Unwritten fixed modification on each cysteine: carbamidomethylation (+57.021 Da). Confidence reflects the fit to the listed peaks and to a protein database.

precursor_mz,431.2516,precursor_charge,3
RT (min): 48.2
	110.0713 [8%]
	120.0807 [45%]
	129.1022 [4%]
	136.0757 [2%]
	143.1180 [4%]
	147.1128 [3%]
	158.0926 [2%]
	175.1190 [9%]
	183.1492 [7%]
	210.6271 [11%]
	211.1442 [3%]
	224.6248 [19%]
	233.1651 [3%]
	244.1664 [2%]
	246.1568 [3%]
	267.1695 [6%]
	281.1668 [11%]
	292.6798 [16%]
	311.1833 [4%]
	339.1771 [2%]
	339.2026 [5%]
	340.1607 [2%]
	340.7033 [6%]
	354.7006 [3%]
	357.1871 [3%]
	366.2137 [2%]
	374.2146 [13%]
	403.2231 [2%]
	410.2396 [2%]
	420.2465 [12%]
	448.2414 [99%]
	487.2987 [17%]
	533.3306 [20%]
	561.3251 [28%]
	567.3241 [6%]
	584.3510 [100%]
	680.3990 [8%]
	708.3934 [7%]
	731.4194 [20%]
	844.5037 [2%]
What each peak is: y(1) (175.1190) | y(2) (246.1568) | y(3) (374.2146) | y(4) (487.2987) | y(5) (584.3510) | y(5)^2+ (292.6798) | y(6) (731.4194) | y(6)^2+ (366.2137) | y(7) (844.5037) | b(3) (311.1833) | b(4) (448.2414) | b(4)^2+ (224.6248) | b(5) (561.3251) | b(5)^2+ (281.1668) | b(6) (708.3934) | b(6)^2+ (354.7006) | b(7)^2+ (403.2231) | y(1)-NH3 (158.0926) | y(3)-NH3 (357.1871) | y(5)-NH3 (567.3241) | a(4) (420.2465) | a(5) (533.3306) | a(6) (680.3990) | internal-PL-CO (183.1492) | internal-PL (211.1442) | internal-PLQ (339.2026) | internal-PLQA (410.2396) | imm H (110.0713) | imm F (120.0807)
Shortlist: {"RPGHIFPLQAR": 0.99}
Molecular formula: C59H94N20O13
Share of listed intensity explained: 91%
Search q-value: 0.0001
Protein's organism: Dehalobacter restrictus
Order not fixed by the main ion series: R1-G3

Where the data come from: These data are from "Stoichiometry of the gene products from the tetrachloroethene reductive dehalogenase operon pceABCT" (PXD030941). The sample was prepared from Dehalobacter restrictus. Proteolytic enzyme: trypsin. Spectra were recorded on Orbitrap Exploris 480 using HCD fragmentation.